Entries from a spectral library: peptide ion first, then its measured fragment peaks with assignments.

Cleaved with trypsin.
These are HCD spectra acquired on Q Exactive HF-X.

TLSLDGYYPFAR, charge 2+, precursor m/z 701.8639
101.073	6	?
120.083	22	immonium F
129.104	4	?
136.078	10	immonium Y
143.120	3	?
147.115	5	?
173.131	22	int LS-CO
175.122	16	y1
183.115	5	int LS-H2O
183.152	15	?
187.147	100	a2
199.111	10	?
201.126	22	int LS
211.147	13	?
215.142	42	b2
217.139	4	?
227.106	18	?
229.121	3	int LD
233.168	10	?
240.138	4	?
254.153	8	?
259.096	3	?
261.163	9	?
272.164	4	?
284.165	19	b3-H2O
300.929	8	?
302.175	14	b3
316.154	6	int SLD
331.215	9	?
339.172	4	?
340.192	7	?
343.203	4	?
356.150	20	?
397.249	4	b4-H2O
444.297	4	?
469.238	6	?
473.256	6	y4-NH3
487.193	6	?
490.285	26	y4
601.235	7	?
635.824	4	?
636.324	5	y5-NH3
644.831	30	?
653.351	20	y5
688.424	41	?
717.901	6	?
767.443	4	?
802.468	19	?
816.414	7	y6
817.960	10	?
873.440	40	y7
917.518	4	?
933.509	18	?
938.537	7	?
939.026	5	?
988.466	42	y8
1054.551	3	?
1059.564	5	?
1062.553	19	?
1101.556	10	y9
1188.585	44	y10
1191.595	21	?
1288.662	4	?
1289.648	3	?
Estimated confidence: very strong